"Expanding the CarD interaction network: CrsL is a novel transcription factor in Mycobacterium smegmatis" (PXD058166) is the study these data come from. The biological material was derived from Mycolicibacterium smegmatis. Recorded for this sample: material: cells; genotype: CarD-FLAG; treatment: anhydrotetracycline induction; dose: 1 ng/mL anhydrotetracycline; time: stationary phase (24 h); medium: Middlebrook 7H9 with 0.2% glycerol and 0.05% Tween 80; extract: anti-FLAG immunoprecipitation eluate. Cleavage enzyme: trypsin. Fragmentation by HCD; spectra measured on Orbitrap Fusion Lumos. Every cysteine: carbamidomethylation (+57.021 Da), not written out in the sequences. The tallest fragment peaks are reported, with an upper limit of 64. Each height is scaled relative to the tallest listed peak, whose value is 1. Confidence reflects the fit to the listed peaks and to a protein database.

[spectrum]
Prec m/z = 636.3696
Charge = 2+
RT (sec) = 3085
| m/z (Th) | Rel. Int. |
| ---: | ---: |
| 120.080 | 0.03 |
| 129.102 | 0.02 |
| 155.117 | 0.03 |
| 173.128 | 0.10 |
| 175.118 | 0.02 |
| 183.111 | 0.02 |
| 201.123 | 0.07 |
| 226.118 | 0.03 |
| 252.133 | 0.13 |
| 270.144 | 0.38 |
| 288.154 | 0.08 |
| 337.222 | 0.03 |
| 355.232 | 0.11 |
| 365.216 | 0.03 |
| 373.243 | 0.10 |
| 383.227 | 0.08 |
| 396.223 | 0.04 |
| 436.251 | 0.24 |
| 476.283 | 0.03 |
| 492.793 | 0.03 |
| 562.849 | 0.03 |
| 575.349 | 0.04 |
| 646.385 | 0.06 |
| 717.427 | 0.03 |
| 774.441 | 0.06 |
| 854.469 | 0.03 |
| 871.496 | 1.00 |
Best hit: LSSIPGAAVTSIR [almost certain, 99%]
Monoisotopic mass: 1270.7245 Da
Matched intensity: 82%
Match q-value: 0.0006
Species: Mycolicibacterium smegmatis
Peptide ends: one end was not made by the enzyme
Order not fixed by the main ion series: L1-S2, T10-I12
Interpreted peaks: y1 175.118, y4 476.283, y5 575.349, y6 646.385, y7 717.427, y8 774.441, y9 871.496, y9++ 436.251, y10++ 492.793, b2 201.123, b3 288.154, y9-NH3 854.469, b2-H2O 183.111, b3-H2O 270.144, b4-H2O 383.227, a2 173.128, internal PGA 226.118, internal PGAAV 396.223